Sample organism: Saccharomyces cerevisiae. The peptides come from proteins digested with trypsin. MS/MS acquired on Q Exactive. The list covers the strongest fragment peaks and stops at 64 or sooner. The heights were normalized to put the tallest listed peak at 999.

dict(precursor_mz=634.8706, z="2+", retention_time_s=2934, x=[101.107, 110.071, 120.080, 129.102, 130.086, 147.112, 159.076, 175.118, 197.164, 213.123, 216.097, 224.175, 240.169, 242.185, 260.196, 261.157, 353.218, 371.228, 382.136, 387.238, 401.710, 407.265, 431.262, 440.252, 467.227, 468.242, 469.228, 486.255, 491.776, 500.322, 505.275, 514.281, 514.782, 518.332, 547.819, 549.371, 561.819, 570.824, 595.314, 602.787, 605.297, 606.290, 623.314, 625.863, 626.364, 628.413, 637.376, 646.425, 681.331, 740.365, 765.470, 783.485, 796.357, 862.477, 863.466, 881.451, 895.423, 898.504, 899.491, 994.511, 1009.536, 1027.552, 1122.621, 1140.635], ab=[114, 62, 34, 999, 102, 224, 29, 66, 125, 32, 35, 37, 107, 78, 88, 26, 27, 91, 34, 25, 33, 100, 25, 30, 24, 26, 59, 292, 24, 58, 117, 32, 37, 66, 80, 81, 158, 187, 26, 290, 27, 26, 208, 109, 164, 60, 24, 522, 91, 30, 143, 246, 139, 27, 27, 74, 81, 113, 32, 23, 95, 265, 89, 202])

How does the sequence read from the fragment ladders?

Precursor (2+) at m/z 634.8706: neutral mass 1267.727 Da.

y series (read from the C-terminus; start 19.018, water plus a proton):
y1 147.112: +128.094 = K
y2 260.196: +113.084 = L/I
y3 407.265: +147.069 = F
y4 549.371: +142.106 = K(+14.02)
y5 646.425: +97.054 = P
y6 783.485: +137.060 = H
y7 898.504: +115.019 = D
y8 1027.552: +129.048 = E
y9 1140.635: +113.083 = L/I
Remainder from the last y ion to MH+: 128.10 = K

The b ladder begins at 1.007 (a proton) and is read from the N-terminus:
b2 242.185: +241.178 = possibly K + L/I
b3 371.228: +129.043 = E
b4 486.255: +115.027 = D
b5 623.314: +137.059 = H
b ion 862.477: +239.163 = an open gap
b ion 1009.536: +147.059 = F
b ion 1122.621: +113.085 = L/I
Difference between MH+ less water and the last b ion: 128.10 = K

Matched peptide: KLEDHPK(me)FLK. Calculated mass: 1267.729 Da. Telling L from I takes more than these masses.

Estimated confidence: 90%
Peak assignments: 101.107 [a1], 110.071 [H immonium], 120.080 [F immonium], 129.102 [y1-H2O], 130.086 [y1-NH3], 147.112 [y1], 224.175 [b2-H2O], 240.169 [internal PK(me)], 242.185 [b2], 260.196 [y2], 261.157 [internal FL], 353.218 [b3-H2O], 371.228 [b3], 382.136 [internal EDH], 387.238 [internal PK(me)F], 407.265 [y3], 468.242 [b4-H2O], 469.228 [b4-NH3], 486.255 [b4], 500.322 [internal PK(me)FL], 505.275 [b8++], 514.281 [y8++], 514.782 [y8++ M+1], 549.371 [y4], 561.819 [b9++], 570.824 [y9++], 595.314 [a5], 605.297 [b5-H2O], 606.290 [b5-NH3], 623.314 [b5], 625.863 [precursor-H2O++], 626.364 [precursor-NH3++], 646.425 [y5], 783.485 [y6], 862.477 [b7], 898.504 [y7], 1009.536 [b8], 1027.552 [y8], 1122.621 [b9], 1140.635 [y9]